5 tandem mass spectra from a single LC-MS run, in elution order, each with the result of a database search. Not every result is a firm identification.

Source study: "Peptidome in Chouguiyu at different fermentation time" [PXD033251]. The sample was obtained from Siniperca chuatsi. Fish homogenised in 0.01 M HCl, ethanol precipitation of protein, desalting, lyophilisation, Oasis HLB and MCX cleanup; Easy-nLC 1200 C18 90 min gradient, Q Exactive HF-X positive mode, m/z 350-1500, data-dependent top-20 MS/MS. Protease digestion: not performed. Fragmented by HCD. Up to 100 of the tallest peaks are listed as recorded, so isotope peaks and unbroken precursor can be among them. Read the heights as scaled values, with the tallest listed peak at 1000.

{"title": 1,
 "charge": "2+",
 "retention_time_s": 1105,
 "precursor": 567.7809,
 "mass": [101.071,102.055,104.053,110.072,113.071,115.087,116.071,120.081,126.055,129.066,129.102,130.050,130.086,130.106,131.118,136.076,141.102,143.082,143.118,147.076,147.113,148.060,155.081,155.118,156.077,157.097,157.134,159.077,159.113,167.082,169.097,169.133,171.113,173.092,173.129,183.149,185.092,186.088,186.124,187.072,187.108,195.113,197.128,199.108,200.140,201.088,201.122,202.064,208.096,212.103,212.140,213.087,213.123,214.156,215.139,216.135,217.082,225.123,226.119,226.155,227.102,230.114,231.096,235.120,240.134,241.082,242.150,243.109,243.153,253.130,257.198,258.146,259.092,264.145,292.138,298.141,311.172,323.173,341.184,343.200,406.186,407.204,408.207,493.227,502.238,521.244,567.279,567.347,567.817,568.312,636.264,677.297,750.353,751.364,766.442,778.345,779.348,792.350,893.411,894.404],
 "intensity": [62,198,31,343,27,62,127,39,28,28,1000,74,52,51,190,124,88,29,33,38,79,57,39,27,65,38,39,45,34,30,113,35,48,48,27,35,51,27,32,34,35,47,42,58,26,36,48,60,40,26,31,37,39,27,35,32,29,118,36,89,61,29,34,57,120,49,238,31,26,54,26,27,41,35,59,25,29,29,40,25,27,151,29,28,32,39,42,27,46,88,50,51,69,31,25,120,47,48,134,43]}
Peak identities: 116.071 y_1+ | 253.130 y_2+ | 407.204 y_4+ | 521.244 y_5+ | 636.264 y_6+ | 792.350 y_8+ | 893.411 y_9+ | 242.150 b_2+ | 343.200 b_3+ | 235.120 y_2-H2O+ | 292.138 y_3-H2O+ | 502.238 y_10-H2O++ | 225.123 b_2-NH3+ | 214.156 a_2+ | 240.134 TGV-H2O internal | 258.146 TGV internal | 406.186 NPGH internal | 101.071 imm Q | 110.072 imm H | 243.153 b_2+ M+1 | 408.207 y_4+ M+1
Proposed peptides:
1. IQTGVDNPGHP - 98%
PTMs: none
Calculated monoisotopic mass: 1133.5465 Da
Error: +0.6 ppm
Protein match: creatine kinase (C7ASM1)

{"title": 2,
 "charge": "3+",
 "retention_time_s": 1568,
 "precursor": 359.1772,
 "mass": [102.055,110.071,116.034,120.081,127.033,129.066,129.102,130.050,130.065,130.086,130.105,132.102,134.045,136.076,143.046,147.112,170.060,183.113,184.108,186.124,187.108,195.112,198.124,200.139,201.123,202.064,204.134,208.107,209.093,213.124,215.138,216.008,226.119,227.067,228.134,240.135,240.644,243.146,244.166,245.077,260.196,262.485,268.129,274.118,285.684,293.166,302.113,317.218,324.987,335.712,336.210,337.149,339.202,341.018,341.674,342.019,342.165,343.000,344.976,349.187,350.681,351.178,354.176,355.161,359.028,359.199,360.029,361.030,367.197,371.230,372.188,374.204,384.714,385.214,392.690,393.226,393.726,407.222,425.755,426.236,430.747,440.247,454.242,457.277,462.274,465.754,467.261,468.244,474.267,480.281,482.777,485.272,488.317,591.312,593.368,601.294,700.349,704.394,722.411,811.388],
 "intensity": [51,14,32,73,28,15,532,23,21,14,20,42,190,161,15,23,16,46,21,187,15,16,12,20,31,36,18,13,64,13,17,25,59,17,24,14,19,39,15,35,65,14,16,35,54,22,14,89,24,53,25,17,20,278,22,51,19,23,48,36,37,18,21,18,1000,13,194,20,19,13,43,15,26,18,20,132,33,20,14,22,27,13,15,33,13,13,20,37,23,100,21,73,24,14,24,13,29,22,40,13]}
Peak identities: 134.045 y_1+ | 302.113 b_2+ | 700.349 b_5+ | 350.681 b_5++ | 407.222 b_6++ | 116.034 y_1-H2O+ | 245.077 y_2-H2O+ | 341.674 b_5-H2O++ | 342.165 b_5-NH3++ | 274.118 a_2+ | 102.055 imm E
Proposed peptides:
1. DWRKNIED - 75%

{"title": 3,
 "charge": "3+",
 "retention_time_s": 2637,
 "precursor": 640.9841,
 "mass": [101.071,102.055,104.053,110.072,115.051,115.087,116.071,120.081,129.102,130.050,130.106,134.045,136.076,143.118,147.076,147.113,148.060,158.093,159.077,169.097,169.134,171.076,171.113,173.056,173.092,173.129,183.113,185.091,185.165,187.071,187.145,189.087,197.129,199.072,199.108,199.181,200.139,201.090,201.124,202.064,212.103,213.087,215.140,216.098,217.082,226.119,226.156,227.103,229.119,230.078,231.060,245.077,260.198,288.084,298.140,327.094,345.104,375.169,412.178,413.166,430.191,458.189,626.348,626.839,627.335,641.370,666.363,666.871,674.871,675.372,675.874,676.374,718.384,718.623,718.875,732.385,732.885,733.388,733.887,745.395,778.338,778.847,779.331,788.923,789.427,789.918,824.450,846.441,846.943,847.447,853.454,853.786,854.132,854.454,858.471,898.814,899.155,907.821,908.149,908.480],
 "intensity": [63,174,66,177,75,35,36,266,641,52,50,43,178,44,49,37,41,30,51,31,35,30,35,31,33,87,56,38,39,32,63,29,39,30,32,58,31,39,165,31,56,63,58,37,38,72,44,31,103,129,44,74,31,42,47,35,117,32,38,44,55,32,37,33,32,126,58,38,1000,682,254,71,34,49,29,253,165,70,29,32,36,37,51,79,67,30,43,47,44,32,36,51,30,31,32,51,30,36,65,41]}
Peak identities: 626.348 y_11++ | 674.871 y_12++ | 732.385 y_13++ | 788.923 y_14++ | 846.441 y_15++ | 115.051 b_2+ | 230.078 b_3+ | 345.104 b_4+ | 458.189 b_5+ | 159.077 y_2-H2O+ | 158.093 y_3-H2O++ | 745.395 y_7-NH3+ | 666.363 y_12-NH3++ | 327.094 b_4-H2O+ | 430.191 a_5+ | 288.084 GDD internal | 375.169 PNY internal | 136.076 imm Y | 666.871 y_12-NH3++ M+1 | 675.372 y_12++ M+1 | 675.874 y_12++ M+2 | 676.374 y_12++ M+3 | 732.885 y_13++ M+1 | 733.388 y_13++ M+2 | 733.887 y_13++ M+3 | 789.427 y_14++ M+1 | 846.943 y_15++ M+1 | 847.447 y_15++ M+2
Proposed peptides:
1. GGDDLDPNYVLSSRVRTG - 90%
PTMs: none
Calculated monoisotopic mass: 1919.9337 Da
Error: -1.7 ppm
Protein match: creatine kinase (C7ASM1)

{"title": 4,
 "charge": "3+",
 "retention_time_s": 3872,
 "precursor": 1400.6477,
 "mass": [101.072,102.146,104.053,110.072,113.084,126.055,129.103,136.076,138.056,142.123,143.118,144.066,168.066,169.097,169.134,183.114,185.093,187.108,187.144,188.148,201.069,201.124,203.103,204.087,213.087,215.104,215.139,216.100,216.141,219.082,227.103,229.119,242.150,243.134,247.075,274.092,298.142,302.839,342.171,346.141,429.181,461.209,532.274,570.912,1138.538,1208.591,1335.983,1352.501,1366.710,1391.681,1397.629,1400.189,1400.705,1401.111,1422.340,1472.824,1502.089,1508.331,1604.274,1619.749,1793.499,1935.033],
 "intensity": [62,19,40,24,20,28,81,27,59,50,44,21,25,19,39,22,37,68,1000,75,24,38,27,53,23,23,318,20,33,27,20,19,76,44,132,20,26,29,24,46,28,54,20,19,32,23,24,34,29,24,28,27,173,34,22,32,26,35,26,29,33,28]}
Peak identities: no ion series assigned
Proposed peptides: no peptide assigned

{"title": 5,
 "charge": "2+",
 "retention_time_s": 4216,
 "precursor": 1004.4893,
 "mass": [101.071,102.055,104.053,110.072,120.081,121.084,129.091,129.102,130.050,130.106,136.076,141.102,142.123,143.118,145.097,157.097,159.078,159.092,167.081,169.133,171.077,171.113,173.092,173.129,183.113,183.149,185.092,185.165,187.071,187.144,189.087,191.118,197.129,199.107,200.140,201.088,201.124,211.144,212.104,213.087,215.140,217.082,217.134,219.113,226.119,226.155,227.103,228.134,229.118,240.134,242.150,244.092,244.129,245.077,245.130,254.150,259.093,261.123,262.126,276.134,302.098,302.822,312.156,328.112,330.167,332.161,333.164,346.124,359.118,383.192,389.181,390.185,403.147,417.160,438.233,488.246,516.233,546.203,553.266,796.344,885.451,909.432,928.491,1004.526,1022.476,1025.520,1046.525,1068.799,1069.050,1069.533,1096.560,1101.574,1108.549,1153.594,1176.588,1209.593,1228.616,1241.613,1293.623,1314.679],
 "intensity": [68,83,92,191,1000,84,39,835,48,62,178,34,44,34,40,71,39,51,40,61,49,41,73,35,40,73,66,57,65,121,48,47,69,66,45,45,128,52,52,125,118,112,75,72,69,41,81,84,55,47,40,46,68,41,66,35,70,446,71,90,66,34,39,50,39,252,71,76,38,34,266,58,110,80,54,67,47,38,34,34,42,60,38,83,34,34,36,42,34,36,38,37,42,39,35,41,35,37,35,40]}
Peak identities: no ion series assigned
Proposed peptides: none found